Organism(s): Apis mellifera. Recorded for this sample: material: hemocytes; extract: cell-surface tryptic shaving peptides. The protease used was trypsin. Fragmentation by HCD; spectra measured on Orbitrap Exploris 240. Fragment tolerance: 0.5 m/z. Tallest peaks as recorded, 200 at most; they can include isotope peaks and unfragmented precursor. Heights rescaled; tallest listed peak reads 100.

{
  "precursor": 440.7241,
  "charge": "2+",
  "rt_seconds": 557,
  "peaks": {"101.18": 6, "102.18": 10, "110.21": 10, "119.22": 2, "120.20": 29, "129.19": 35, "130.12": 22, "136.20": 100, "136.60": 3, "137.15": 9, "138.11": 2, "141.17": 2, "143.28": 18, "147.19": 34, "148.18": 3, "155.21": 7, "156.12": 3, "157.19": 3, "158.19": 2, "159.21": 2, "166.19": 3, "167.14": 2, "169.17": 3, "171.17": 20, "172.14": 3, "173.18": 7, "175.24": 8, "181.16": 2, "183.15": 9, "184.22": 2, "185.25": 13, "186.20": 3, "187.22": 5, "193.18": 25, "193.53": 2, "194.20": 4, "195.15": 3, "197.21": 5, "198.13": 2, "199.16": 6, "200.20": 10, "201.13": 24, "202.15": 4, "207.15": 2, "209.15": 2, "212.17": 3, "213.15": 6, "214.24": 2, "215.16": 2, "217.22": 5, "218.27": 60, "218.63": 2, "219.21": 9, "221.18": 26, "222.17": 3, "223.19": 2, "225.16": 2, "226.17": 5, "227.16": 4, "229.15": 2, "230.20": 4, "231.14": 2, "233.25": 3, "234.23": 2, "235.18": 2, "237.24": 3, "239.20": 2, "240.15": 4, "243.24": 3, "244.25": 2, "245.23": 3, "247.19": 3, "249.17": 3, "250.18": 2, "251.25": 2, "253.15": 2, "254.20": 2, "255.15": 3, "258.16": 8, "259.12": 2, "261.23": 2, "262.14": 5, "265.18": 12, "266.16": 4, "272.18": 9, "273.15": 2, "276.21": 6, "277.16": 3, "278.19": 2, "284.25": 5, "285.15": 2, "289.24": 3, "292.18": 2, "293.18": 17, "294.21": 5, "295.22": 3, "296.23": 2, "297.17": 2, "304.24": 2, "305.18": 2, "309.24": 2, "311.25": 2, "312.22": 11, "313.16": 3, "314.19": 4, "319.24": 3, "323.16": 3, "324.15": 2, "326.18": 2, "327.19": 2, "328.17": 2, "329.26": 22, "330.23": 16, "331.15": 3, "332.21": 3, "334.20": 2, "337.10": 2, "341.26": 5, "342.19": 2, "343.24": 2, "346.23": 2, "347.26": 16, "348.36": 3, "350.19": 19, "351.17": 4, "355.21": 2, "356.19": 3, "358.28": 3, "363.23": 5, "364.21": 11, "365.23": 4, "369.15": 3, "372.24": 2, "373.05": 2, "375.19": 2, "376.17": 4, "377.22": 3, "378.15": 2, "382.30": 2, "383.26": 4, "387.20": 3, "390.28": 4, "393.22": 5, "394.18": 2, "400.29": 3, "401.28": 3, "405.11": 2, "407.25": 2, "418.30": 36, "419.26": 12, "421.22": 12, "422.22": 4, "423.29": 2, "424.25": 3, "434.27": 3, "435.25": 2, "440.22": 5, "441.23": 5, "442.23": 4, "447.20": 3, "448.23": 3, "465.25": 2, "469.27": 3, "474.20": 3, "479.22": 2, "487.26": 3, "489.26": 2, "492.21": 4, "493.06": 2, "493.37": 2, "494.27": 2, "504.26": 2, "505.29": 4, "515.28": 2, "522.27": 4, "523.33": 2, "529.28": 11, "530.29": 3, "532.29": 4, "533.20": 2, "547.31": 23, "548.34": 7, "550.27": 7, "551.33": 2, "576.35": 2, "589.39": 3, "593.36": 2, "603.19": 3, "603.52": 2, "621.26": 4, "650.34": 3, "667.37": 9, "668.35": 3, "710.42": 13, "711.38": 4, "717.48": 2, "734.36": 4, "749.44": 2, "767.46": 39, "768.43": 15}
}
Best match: LGYEAEAK, probability 99%
PTMs: none | Chemical formula: C39H61N9O14 | Theoretical neutral mass: 879.4338 Da | Mass error: -0.2 ppm | Explained intensity: 37% | Backbone bonds with an ion: 7 of 7 | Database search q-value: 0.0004 | Source protein: Trifunctional enzyme subunit alpha, mitochondrial (410325, A0A7M7R7K7) | Protein positions: 320-327 | Protein's organism: Apis mellifera | Order not shown by the fragments: none
Peak assignments:
129.19 y1-H2O
136.20 Y immonium
143.28 a2
147.19 y1
171.17 b2
200.20 y2-H2O
218.27 y2
329.26 y3-H2O
347.26 y3
418.30 y4
419.26 y4 13C
547.31 y5
548.34 y5 13C
710.42 y6
711.38 y6 13C
734.36 b7
767.46 y7
768.43 y7 13C